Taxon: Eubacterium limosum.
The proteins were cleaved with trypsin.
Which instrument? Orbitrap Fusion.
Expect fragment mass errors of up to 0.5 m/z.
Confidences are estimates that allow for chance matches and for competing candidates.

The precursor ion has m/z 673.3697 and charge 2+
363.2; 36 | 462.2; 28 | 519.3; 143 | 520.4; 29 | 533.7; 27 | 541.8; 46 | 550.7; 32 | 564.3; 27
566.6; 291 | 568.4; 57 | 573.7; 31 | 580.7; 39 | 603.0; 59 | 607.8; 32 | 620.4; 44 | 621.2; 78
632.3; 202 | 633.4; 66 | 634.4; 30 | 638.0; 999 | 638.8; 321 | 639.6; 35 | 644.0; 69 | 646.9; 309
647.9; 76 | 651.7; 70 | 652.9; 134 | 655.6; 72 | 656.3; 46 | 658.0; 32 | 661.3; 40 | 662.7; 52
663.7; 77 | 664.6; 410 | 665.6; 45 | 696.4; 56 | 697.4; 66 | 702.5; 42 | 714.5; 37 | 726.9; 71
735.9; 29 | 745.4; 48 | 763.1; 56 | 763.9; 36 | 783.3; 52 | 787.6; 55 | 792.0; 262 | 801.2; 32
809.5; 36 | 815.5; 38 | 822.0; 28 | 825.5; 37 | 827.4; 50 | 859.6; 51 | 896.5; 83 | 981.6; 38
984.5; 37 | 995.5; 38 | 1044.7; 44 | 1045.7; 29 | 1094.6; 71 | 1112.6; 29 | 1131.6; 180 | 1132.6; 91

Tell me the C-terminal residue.
K, that is, lysine.

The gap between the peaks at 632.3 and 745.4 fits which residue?
The observed gap, 113.1, agrees with the residue mass of leucine or isoleucine (L/I), 113.1.

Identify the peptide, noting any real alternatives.
TLSGQNIIGDISK (confident)

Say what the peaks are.
462.2 -> y4+, 519.3 -> y5+, 520.4 -> y5+ iso1, 566.6 -> y11++, 632.3 -> y6+, 633.4 -> y6+ iso1, 664.6 -> precursor-H2O++, 696.4 -> b7-H2O+, 697.4 -> b7-NH3+, 745.4 -> y7+, 809.5 -> b8-H2O+, 827.4 -> b8+, 859.6 -> y8+, 981.6 -> b10-H2O+, 1094.6 -> b11-H2O+, 1112.6 -> b11+, 1131.6 -> y11+, 1132.6 -> y11+ iso1

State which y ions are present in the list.
y4, y5, y6, y7, y8 and y11.

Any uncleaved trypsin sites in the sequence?
Zero missed sites.

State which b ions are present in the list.
b8 and b11.